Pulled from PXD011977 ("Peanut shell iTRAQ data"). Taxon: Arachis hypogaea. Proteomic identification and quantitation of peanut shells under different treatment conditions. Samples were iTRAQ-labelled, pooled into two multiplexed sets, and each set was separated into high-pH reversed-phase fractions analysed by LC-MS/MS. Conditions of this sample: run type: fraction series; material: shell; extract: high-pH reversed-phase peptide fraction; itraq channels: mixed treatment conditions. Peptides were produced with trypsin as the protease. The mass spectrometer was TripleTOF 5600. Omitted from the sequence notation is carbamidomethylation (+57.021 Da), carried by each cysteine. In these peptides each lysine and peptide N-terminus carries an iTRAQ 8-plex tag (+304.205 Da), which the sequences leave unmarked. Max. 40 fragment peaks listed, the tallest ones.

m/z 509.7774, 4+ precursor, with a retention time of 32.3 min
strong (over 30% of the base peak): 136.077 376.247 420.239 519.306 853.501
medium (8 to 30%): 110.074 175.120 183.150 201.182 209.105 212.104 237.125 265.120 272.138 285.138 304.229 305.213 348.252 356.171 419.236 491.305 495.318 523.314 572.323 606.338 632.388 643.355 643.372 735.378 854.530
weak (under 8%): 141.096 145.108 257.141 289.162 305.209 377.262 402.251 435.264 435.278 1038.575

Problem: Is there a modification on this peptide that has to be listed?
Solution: No reportable modification.

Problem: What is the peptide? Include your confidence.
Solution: AFPNTYGQPLAHFLR
How sure: 99%
Runners-up: -

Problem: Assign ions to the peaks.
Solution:
* 110.074 = imm. H
* 136.077 = imm. Y
* 175.120 = y1+
* 212.104 = internal-PN
* 305.213 = intact tag
* 348.252 = a1+
* 356.171 = internal-AHF
* 376.247 = b1+
* 419.236 = internal-PLAH
* 435.278 = y3+
* 495.318 = a2+
* 523.314 = b2+
* 572.323 = y4+
* 643.372 = y5+
* 853.501 = y7+
* 1038.575 = y9+

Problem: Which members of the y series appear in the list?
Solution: y1, y3, y4, y5, y7 and y9.

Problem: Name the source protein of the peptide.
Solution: Pyrophosphate--fructose 6-phosphate 1-phosphotransferase subunit alpha (PFP-ALPHA, A0A445B0R4), residues 91 to 105.

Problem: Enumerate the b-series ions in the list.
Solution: b1 and b2.

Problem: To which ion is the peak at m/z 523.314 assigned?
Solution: The signal at m/z 523.314 is annotated b2+: the first 2 residues (AF), charge 1+.